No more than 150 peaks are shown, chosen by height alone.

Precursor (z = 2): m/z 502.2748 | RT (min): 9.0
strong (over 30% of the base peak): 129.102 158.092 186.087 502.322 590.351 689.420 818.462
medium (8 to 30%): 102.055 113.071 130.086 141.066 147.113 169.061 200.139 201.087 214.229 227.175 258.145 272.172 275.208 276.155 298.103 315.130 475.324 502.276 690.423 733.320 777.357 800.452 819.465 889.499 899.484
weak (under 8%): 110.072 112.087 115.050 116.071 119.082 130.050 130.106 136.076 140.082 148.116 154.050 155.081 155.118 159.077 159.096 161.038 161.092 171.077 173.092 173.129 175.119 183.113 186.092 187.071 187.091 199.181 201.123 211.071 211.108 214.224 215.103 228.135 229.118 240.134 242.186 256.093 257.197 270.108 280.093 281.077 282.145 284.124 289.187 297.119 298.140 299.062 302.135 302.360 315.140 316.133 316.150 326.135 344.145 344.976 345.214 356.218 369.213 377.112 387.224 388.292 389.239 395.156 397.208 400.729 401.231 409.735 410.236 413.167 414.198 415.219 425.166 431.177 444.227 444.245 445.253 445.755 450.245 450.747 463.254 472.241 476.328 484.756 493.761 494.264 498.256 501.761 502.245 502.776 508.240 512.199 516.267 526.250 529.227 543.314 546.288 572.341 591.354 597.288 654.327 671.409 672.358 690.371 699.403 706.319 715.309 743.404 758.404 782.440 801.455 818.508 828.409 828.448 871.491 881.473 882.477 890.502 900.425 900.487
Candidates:
  NAEVDSIKK (0.99)
Modified residues: none
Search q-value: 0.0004
Measured neutral mass: 1002.535 Da
Order not fixed by the main ion series: none
Labelled peaks:
* 158.092 = a2
* 818.462 = y7
* 186.087 = b2
* 689.420 = y6
* 129.102 = y1-H2O
* 590.351 = y5
* 315.130 = b3
* 147.113 = y1
* 819.465 = y7 iso1
* 275.208 = y2
* 102.055 = imm E
* 475.324 = y4
* 800.452 = y7-H2O
* 690.423 = y6 iso1
* 889.499 = y8
* 502.276 = p++
* 130.086 = y1-NH3
* 201.087 = internal AE
* 169.061 = b2-NH3
* 298.103 = b3-NH3
* 445.253 = y8++
* 591.354 = y5 iso1
* 183.113 = internal SI-H2O
* 173.092 = internal AE-CO
* 493.761 = p-NH3++
* 572.341 = y5-H2O
* 890.502 = y8 iso1
* 431.177 = internal EVDS
* 400.729 = y7-H2O++
* 302.135 = internal VDS
* 201.123 = internal SI
* 671.409 = y6-H2O
* 159.096 = a2 iso1
* 801.455 = y7-H2O iso1
* 257.197 = y2-H2O
* 388.292 = y3
* 242.186 = internal IK
* 502.776 = p++ iso1
* 415.219 = internal VDSI
* 316.133 = b3 iso1
* 297.119 = b3-H2O
* 326.135 = internal EVD-H2O
* 414.198 = b4
* 215.103 = internal VD
* 512.199 = b5-NH3
* 298.140 = internal DSI-H2O
* 445.755 = y8++ iso1
* 187.091 = b2 iso1
* 494.264 = p-NH3++ iso1
* 476.328 = y4 iso1
* 229.118 = internal EV
* 211.108 = internal EV-H2O
* 316.150 = internal DSI
* 173.129 = internal SI-CO
* 409.735 = y7++
* 444.245 = internal DSIK
* 284.124 = internal VDS-H2O
* 130.106 = y1-H2O iso1
* 148.116 = y1 iso1
* 401.231 = y7-H2O++ iso1
* 345.214 = y6++
* 871.491 = y8-H2O
* 529.227 = b5
* 344.145 = internal EVD

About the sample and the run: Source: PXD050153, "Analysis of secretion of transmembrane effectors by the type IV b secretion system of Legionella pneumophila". The sample was obtained from Legionella pneumophila. Proteolytic enzyme: trypsin. Instrument: Q Exactive, HCD.